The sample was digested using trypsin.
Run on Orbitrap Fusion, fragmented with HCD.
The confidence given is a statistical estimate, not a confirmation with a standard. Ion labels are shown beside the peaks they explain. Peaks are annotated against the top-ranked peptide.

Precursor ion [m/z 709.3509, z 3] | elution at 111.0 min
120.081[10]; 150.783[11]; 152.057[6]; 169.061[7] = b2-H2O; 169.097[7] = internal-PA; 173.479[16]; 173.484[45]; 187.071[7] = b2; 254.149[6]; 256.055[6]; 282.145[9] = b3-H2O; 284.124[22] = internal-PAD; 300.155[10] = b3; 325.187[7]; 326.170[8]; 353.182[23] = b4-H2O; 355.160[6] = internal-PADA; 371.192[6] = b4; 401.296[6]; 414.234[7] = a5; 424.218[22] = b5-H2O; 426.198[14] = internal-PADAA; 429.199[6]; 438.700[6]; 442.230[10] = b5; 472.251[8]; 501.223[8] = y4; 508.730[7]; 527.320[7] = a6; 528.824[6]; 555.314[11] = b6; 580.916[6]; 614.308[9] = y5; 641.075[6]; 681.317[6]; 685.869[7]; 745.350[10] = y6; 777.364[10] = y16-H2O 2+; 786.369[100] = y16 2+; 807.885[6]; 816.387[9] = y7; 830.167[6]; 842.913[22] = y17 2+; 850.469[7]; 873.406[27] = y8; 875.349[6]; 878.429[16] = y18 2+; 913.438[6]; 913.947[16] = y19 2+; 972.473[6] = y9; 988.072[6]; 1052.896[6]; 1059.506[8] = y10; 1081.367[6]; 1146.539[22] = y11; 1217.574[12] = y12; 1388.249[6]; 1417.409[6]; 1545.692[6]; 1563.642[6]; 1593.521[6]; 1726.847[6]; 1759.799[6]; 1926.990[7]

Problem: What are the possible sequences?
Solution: EGLAALPADAASSVGAMLC(+57.02)GHK
Confidence: 0.99
Lower-ranked matches: nothing close

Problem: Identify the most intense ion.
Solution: Identity of m/z 786.369: y16 2+ - the last 16 residues (PADAASSVGAMLCGHK), charge 2+.

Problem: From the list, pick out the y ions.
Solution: y4, y5, y6, y7, y8, y9, y10, y11, y12, y16, y17, y18 and y19.

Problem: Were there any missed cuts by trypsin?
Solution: There are none.

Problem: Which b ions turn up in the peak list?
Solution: b2, b3, b4, b5 and b6.